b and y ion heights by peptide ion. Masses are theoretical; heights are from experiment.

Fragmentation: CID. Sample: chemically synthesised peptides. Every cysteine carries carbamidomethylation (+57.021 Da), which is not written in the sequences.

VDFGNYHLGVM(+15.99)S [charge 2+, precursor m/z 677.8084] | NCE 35
215.10 (3) <b2>
253.09 (15) <y2>
352.15 (3) <y3>
362.17 (4) <b3>
409.18 (3) <y4>
417.18 (3) <b7++>
419.19 (3) <b4>
468.72 (1) <y8++>
522.26 (11) <y5>
533.24 (8) <b5>
551.77 (2) <b10++>
570.76 (100) <y10++>
625.29 (73) <b11++>
628.27 (6) <y11++>
659.32 (23) <y6>
696.30 (6) <b6>
822.38 (15) <y7>
833.36 (11) <b7>
936.42 (9) <y8>
946.44 (9) <b8>
993.45 (21) <y9>
1003.46 (7) <b9>
1102.53 (31) <b10>
1140.51 (13) <y10>
1255.54 (2) <y11>

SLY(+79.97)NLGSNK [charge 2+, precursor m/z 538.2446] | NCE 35
201.12 (13) <b2>
261.16 (3) <y2>
348.19 (10) <y3>
405.21 (43) <y4>
438.19 (2) <y7++>
444.15 (13) <b3>
494.73 (11) <y8++>
518.29 (18) <y5>
558.20 (6) <b4>
632.34 (23) <y6>
671.28 (22) <b5>
728.30 (5) <b6>
815.33 (2) <b7>
875.37 (100) <y7>
929.38 (3) <b8>

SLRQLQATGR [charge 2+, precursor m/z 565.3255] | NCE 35
175.12 (13) <y1>
201.12 (8) <b2>
232.14 (12) <y2>
299.69 (4) <b5++>
323.19 (4) <y6++>
333.19 (17) <y3>
357.22 (37) <b3>
387.22 (12) <y7++>
399.24 (2) <b7++>
404.23 (42) <y4>
449.76 (6) <b8++>
465.27 (15) <y8++>
478.27 (4) <b9++>
485.28 (17) <b4>
521.81 (13) <y9++>
532.28 (73) <y5>
598.37 (21) <b5>
645.37 (60) <y6>
726.43 (50) <b6>
773.43 (100) <y7>
797.46 (37) <b7>
898.51 (27) <b8>
929.53 (10) <y8>
955.53 (38) <b9>

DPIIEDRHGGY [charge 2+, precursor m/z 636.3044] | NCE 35
213.09 (2) <b2>
296.12 (1) <y3>
326.17 (14) <b3>
417.18 (1) <y7++>
433.18 (4) <y4>
439.26 (7) <b4>
473.72 (11) <y8++>
488.75 (6) <b8++>
517.26 (6) <b9++>
530.26 (17) <y9++>
545.77 (11) <b10++>
568.30 (6) <b5>
578.79 (100) <y10++>
589.28 (15) <y5>
683.32 (7) <b6>
704.31 (14) <y6>
833.35 (35) <y7>
839.43 (6) <b7>
946.44 (30) <y8>
976.48 (4) <b8>
1059.52 (3) <y9>

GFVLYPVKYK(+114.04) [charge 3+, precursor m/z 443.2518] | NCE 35
205.10 (29) <b2>
261.16 (2) <y1>
304.17 (21) <b3>
374.72 (21) <y5++>
417.25 (10) <b4>
424.22 (7) <y2>
456.25 (51) <y6++>
512.79 (53) <y7++>
534.30 (4) <b9++>
552.31 (20) <y3>
562.33 (100) <y8++>
580.31 (8) <b5>
635.86 (1) <y9++>
651.38 (2) <y4>
677.37 (4) <b6>
748.44 (20) <y5>
911.50 (5) <y6>

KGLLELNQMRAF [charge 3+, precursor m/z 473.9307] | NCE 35
166.09 (11) <y1>
197.12 (1) <y3++>
237.12 (8) <y2>
262.64 (4) <y4++>
271.17 (2) <b5++>
299.21 (4) <b3>
326.67 (24) <y5++>
327.71 (11) <b6++>
383.69 (30) <y6++>
384.73 (43) <b7++>
393.22 (92) <y3>
412.29 (21) <b4>
440.23 (34) <y7++>
448.76 (58) <b8++>
504.75 (8) <y8++>
514.28 (10) <b9++>
524.26 (100) <y4>
541.33 (56) <b5>
561.29 (1) <y9++>
592.33 (13) <b10++>
627.85 (63) <b11++>
646.34 (2) <y11++>
652.32 (41) <y5>
654.42 (45) <b6>
766.37 (7) <y6>
768.46 (23) <b7>
879.45 (3) <y7>
896.52 (8) <b8>

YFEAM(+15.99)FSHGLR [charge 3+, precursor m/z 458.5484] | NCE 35
311.14 (14) <b2>
345.22 (1) <y3>
358.70 (1) <y6++>
432.21 (3) <y7++>
440.18 (3) <b3>
467.73 (12) <y8++>
532.25 (100) <y9++>
605.79 (15) <y10++>

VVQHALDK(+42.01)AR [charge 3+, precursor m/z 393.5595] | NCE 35
199.14 (21) <b2>
246.16 (4) <y2>
266.15 (3) <y4++>
268.15 (1) <b5++>
322.69 (1) <y5++>
324.70 (4) <b6++>
358.21 (2) <y6++>
382.21 (5) <b7++>
416.26 (6) <y3>
426.74 (6) <y7++>
464.26 (2) <b4>
467.26 (2) <b8++>
490.77 (100) <y8++>
531.29 (18) <y4>
535.30 (1) <b5>
540.30 (47) <y9++>
644.37 (3) <y5>
715.41 (3) <y6>

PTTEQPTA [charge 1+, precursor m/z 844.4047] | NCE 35
288.16 (5) <y3>
300.16 (2) <b3>
416.21 (8) <y4>
429.20 (10) <b4>
545.26 (2) <y5>
557.26 (100) <b5>
646.30 (4) <y6>
654.31 (8) <b6>
747.35 (2) <y7>
755.36 (12) <b7>

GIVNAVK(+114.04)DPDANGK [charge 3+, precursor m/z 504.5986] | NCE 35
171.11 (9) <b2>
270.18 (7) <b3>
301.15 (34) <y6++>
318.18 (1) <y3>
358.66 (21) <y7++>
384.22 (8) <b4>
389.21 (5) <y4>
398.74 (13) <b7++>
455.26 (11) <b5>
456.25 (17) <b8++>
479.73 (31) <y8++>
529.27 (29) <y9++>
554.33 (10) <b6>
562.29 (1) <b10++>
564.79 (21) <y10++>
601.29 (26) <y6>
621.81 (76) <y11++>
671.34 (100) <y12++>
716.32 (19) <y7>
796.47 (6) <b7>
911.49 (8) <b8>
958.46 (1) <y8>

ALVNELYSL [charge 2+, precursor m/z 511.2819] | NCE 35
185.13 (9) <b2>
219.13 (49) <y2>
284.20 (9) <b3>
382.20 (91) <y3>
398.24 (34) <b4>
495.28 (82) <y4>
527.28 (64) <b5>
624.32 (12) <y5>
640.37 (100) <b6>
738.37 (14) <y6>
803.43 (78) <b7>
837.44 (6) <y7>
890.46 (44) <b8>